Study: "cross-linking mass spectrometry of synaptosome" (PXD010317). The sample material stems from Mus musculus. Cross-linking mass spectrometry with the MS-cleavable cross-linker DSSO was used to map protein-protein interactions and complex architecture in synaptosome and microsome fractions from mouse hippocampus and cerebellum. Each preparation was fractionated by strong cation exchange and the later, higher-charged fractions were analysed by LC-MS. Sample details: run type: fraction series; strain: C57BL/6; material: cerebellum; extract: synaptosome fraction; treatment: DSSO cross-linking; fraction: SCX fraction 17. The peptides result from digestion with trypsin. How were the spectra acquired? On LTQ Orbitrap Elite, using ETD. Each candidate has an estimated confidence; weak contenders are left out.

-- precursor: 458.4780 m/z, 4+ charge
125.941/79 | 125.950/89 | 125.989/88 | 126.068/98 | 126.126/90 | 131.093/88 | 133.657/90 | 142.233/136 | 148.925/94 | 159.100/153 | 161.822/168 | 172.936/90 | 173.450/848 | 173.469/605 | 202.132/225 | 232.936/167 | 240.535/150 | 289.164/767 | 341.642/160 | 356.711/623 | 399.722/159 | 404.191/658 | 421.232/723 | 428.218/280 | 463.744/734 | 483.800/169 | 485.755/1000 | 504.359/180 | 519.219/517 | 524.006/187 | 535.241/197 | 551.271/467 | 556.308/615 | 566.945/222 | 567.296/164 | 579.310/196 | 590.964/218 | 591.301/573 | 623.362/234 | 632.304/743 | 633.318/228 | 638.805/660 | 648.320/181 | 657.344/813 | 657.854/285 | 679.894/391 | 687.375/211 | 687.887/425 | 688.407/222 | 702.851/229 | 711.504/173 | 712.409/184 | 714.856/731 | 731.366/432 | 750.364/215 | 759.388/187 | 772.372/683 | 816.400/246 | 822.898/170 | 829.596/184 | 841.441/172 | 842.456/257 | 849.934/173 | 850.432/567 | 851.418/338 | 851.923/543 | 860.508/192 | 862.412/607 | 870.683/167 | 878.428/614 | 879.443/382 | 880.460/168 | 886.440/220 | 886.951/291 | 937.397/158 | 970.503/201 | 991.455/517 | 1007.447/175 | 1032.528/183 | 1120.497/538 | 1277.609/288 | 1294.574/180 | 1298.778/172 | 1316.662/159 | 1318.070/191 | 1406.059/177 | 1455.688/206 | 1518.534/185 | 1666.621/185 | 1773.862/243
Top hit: DTPPKREEMVLDDSAK [99%]
Modifications: none
Molecular formula: C76H127N21O29S
Theoretical neutral mass: 1829.8829 Da
Bond coverage: 13 of 15
From protein: Sarcoplasmic/endoplasmic reticulum calcium ATPase 1 (Atp2a1, Q8R429)
Species: Mus musculus
Matched peaks:
- z1, 131.093
- z2, 202.132
- z3, 289.164
- c6^2, 356.711
- z4, 404.191
- c7^2, 421.232
- c4, 428.218
- c8^2, 485.755
- z5, 519.219
- y5, 535.241
- c9^2, 551.271
- c5, 556.308
- z15^3, 567.296
- z6, 632.304
- z11^2, 638.805
- y6, 648.320
- c11^2, 657.344
- z12^2, 702.851
- c6, 712.409
- c12^2, 714.856
- z7, 731.366
- c13^2, 772.372
- c7, 841.441
- z15^2, 850.432
- c15^2, 851.418
- c15^2 13C, 851.923
- z8, 862.412
- y8, 878.428
- c8, 970.503
- z9, 991.455
- z10, 1120.497
- z11+H, 1277.609